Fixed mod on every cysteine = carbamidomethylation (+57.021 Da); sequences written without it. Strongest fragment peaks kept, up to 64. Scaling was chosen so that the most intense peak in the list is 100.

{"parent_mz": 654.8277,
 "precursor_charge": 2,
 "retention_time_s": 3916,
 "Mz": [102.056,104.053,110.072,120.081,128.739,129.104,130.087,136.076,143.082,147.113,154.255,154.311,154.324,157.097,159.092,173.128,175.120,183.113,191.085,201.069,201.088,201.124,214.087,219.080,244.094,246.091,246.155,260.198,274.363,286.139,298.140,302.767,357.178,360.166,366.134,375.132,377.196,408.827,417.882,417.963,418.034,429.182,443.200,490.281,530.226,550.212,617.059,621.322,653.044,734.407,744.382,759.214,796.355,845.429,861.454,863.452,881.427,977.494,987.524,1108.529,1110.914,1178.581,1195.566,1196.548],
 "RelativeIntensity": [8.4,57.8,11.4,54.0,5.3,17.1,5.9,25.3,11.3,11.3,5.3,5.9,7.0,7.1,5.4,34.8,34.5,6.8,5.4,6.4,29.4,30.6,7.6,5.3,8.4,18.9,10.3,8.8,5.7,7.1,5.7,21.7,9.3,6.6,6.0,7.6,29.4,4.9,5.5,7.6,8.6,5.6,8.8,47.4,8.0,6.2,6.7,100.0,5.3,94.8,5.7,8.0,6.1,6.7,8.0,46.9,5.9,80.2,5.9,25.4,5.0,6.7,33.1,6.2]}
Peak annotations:
imm E 102.056
imm M 104.053
a2 173.128
y1 175.120
b2-H2O 183.113
int SM-CO 191.085
int SM-H2O 201.069
b2 201.124
int SM 219.080
int NE 244.094
int MN 246.091
y2 246.155
int NEI 357.178
int MNE 375.132
y3 377.196
b4-NH3 429.182
y4 490.281
y5 621.322
y6 734.407
y7 863.452
y8 977.494
y9 1108.529
y10 1195.566
Candidates, best first:
#1 LSMNEIMIMAR (prob. 99%)
Calculated mass: 1307.6400 Da; Precursor error: +0.7 ppm; Protein: V-type proton ATPase subunit (VhaM9.7-b, Q8SZ31); Protein positions: 65-75; Species: Drosophila melanogaster; Observed mass: 1307.641 Da; Order not shown by the fragments: none

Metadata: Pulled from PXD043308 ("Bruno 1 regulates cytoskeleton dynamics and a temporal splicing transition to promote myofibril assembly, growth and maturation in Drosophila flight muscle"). organism=Drosophila melanogaster. Conditions of this sample: material: flight muscle. Digestion of the proteins employed trypsin. Spectra were acquired by HCD fragmentation; the instrument was Q Exactive HF.